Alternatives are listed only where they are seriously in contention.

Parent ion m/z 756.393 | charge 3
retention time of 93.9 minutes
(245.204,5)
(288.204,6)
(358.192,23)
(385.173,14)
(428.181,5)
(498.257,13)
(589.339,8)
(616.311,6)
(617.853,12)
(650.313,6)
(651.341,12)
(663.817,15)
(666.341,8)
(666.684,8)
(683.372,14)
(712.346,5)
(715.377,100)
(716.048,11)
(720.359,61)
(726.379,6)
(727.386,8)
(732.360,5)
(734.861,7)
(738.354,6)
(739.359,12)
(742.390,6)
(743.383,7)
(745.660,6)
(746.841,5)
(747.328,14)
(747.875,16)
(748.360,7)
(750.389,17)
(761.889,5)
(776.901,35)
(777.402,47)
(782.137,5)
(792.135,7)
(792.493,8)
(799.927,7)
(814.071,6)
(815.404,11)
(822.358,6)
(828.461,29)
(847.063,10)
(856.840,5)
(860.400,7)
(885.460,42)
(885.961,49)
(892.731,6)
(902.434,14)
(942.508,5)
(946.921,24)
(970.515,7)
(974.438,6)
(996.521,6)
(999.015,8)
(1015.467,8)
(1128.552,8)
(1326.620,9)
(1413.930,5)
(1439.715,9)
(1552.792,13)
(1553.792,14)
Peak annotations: 288.204 [y2 +LR] | 715.377 [y6] | 358.192 [y6^2] | 828.461 [y7 +I] | 589.339 [y10^2 +HVL] | 617.853 [y11^2 +G] | 683.372 [y12^2 +M] | 885.460 [y16^2] | 970.515 [y18^2 +GL] | 999.015 [y19^2 +G] | 385.173 [b4] | 498.257 [b5 +L] | 815.404 [b8 +GM[Oxidation]L] | 902.434 [b9 +S] | 1326.620 [b13] | 663.817 [b13^2] | 1439.715 [b14 +L] | 720.359 [b14^2] | 1552.792 [b15 +I] | 776.901 [b15^2] | 1015.467 [b10-H2O] | 750.389 [precursor-H2O^3] | 428.181 [internal PQSD] | 777.402 [b15^2 M+1] | 885.961 [y16^2 M+1] | 1553.792 [b15 M+1]
Candidate sequences:
1. [Formyl]-ELGGLGM[Oxidation]LSMGHVLIPQSDLR: 80%
2. another sequence or form: 20%

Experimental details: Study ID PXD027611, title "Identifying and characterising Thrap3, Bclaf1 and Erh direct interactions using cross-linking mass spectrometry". Origin (species): Mus musculus. Conditions of this sample: strain: mouse embryonic stem cells; material: nuclear extract; treatment: DSSO cross-linking; extract: anti-ARID1A immunoprecipitation, high-pH reversed-phase fractionated. Peptides were produced with trypsin as the protease. Spectra were recorded on Orbitrap Fusion Lumos using CID fragmentation.